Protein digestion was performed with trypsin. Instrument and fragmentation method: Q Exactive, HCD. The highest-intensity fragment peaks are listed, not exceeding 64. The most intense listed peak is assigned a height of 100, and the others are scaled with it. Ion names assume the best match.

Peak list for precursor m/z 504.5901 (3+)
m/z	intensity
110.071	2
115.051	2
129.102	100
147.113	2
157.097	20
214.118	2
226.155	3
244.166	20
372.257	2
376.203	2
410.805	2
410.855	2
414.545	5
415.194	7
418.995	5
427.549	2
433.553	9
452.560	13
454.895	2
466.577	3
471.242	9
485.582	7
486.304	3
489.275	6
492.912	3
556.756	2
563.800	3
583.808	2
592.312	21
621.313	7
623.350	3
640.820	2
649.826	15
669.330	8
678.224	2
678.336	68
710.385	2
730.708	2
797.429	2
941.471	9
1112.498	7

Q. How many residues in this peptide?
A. The peptide has 14 residues.

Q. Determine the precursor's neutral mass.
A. 1510.748 Da [(m/z − 1.00728) × 3].

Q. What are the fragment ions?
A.
- 147.113: y1 +K
- 244.166: y2 +P
- 372.257: y3 +K
- 486.304: y4 +N
- 710.385: y6 +SH
- 797.429: y7 +S
- 941.471: y9 +GS
- 471.242: y9^2
- 592.312: y10^2 +K[+114.0429]
- 649.826: y11^2 +D
- 433.553: y11^3
- 678.336: y12^2 +G
- 452.560: y12^3
- 485.582: y13^3 +V
- 157.097: b2 +GV
- 214.118: b3 +G
- 226.155: y2-H2O
- 640.820: y11-H2O^2
- 669.330: y12-H2O^2
- 129.102: a2
- 415.194: int GDK[+114.0429]
- 110.071: imm(H)

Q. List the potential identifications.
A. GVGDK[+114.0429]GSSSHNKPK (0.99)